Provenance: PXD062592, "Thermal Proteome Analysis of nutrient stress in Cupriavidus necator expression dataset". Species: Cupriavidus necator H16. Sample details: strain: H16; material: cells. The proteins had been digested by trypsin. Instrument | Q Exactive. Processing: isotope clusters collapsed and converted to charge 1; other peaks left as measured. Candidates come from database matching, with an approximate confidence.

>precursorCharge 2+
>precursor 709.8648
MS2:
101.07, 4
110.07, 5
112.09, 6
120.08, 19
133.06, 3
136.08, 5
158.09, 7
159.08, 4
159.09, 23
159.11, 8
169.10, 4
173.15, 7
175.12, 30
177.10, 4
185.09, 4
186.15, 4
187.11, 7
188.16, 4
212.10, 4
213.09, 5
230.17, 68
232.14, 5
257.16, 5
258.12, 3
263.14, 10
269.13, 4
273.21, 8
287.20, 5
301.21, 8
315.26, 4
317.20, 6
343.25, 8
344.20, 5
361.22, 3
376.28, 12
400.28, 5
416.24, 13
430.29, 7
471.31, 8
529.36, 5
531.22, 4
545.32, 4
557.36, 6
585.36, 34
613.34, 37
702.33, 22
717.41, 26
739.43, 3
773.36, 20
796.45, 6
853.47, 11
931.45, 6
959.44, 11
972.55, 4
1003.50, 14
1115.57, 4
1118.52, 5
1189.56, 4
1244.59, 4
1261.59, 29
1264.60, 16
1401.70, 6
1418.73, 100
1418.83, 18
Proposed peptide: [+229.1629]-ADNGDAWVSVR - 99%
Modifications: a TMT 6/10/11-plex tag on the N-terminus; Chemical formula: C58[13C]4H96N17[15N]O20; Calculated monoisotopic mass: 1417.7153 Da; Precursor mass error: -0.2 ppm; Explained intensity: 51%; Taxon: Cupriavidus necator; Measured neutral mass: 1417.715 Da
Identified fragments:
ion	m/z
imm(R-NH3)	112.09
y1-NH3	158.09
imm(W)	159.09
y1	175.12
cleaved tag	230.17
y2-NH3	257.16
a1	273.21
b1	301.21
y3-NH3	344.20
y3	361.22
b2	416.24
b5	702.33
y6	717.41
b6	773.36
a7	931.45
b7	959.44
y9	1003.50
y10	1118.52
parent	1418.73